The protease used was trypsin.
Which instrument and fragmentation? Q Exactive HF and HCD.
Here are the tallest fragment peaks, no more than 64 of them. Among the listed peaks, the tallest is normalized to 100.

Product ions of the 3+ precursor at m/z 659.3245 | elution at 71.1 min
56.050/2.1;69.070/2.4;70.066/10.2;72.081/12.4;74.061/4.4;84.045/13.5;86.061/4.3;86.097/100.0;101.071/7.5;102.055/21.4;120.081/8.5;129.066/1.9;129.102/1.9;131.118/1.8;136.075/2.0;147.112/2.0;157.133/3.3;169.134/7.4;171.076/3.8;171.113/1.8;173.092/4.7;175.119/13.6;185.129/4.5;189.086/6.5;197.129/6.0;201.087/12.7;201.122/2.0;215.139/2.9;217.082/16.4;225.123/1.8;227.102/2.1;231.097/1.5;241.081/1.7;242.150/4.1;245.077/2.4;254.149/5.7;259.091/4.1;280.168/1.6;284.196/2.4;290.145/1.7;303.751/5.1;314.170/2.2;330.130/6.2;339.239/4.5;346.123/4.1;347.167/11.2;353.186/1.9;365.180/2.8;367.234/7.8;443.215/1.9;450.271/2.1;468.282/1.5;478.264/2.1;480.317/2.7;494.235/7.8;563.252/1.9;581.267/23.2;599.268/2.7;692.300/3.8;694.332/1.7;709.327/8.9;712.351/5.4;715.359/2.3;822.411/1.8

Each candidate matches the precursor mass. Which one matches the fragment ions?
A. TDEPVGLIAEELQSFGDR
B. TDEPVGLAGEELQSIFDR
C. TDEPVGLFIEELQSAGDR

TDEPVGLIAEELQSFGDR, choice A. Matched fragment ions of the b and y series: 11 for A, 6 for B and 7 for C.

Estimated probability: 99%
Matched peaks: imm L/I at 86.097, y5 at 581.267, imm E at 102.055, b2 at 217.082, y1 at 175.119, imm E-18 at 84.045, int(AE) at 201.087, imm V at 72.081, y3 at 347.167, imm P at 70.066, y6 at 709.327, imm F at 120.081, y4 at 494.235, int(PVGL) at 367.234, imm Q at 101.071, int(PV-28) at 169.134, a2 at 189.086, int(AEE) at 330.130, int(PV) at 197.129, int(PVG) at 254.149, b7 at 712.351, int(AE-28) at 173.092, int(IA) at 185.129, a1 at 74.061, int(EE) at 259.091, b3 at 346.123, int(LQ) at 242.150, y6-17 at 692.300, int(IA-28) at 157.133, int(PVGLI) at 480.317, b6 at 599.268, int(DE) at 245.077, int(GLI) at 284.196, int(IAE) at 314.170, int(EP) at 227.102, y5-18 at 563.252, int(IAEE) at 443.215, int(GL) at 171.113, y7 at 822.411, y2 at 290.145, int(EE-18) at 241.081, int(EE-28) at 231.097